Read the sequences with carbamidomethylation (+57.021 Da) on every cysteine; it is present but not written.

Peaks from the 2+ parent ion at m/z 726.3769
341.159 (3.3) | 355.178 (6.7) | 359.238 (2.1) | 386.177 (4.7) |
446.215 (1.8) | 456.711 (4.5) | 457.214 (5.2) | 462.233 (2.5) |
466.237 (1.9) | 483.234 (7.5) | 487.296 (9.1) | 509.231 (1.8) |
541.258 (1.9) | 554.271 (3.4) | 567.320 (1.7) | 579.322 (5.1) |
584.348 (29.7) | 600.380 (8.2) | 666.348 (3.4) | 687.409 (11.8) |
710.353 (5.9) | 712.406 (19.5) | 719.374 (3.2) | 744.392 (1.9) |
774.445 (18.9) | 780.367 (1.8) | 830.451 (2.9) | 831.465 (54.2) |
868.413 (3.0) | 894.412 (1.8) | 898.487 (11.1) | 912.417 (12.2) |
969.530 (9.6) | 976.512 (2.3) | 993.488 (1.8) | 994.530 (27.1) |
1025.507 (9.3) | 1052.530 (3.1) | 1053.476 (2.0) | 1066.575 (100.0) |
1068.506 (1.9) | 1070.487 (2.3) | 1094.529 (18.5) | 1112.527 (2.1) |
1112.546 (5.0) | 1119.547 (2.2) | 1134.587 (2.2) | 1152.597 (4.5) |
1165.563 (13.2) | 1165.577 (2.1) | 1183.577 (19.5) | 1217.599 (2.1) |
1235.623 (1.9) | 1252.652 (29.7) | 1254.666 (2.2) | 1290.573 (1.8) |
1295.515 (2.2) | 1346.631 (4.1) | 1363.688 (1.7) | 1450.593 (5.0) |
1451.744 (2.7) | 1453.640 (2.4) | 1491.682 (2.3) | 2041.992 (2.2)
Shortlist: {"AQWPAWQPVNVR": "99%"}
PTMs: none
Molecular formula: C68H98N20O16
Mass error: -5.3 ppm
Backbone bonds with an ion: 7 of 11
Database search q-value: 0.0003
Stretches of unproven order: A1-Q2, V9-R12
Peak labels: [(386.177, "b3"), (483.234, "b4"), (487.296, "y4"), (541.258, "internal WPAW"), (554.271, "b5"), (567.320, "y5-NH3"), (584.348, "y5"), (712.406, "y6"), (868.413, "b7"), (898.487, "y7"), (969.530, "y8"), (1066.575, "y9"), (1235.623, "y10-NH3"), (1252.652, "y10"), (1363.688, "y11-NH3"), (1451.744, "precursor")]

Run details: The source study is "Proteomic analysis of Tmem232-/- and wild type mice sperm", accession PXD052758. In terms of species, the sample is from Mus musculus. The sample: material: sperm from caudal epididymis; time: 8 weeks old; multiplexed genotypes: Tmem232 knockout and wild type. Enzyme used for proteolysis: trypsin. Spectra from timsTOF Pro. The peak lists were processed by MaxQuant, which moves fragments of known charge to their 1+ m/z.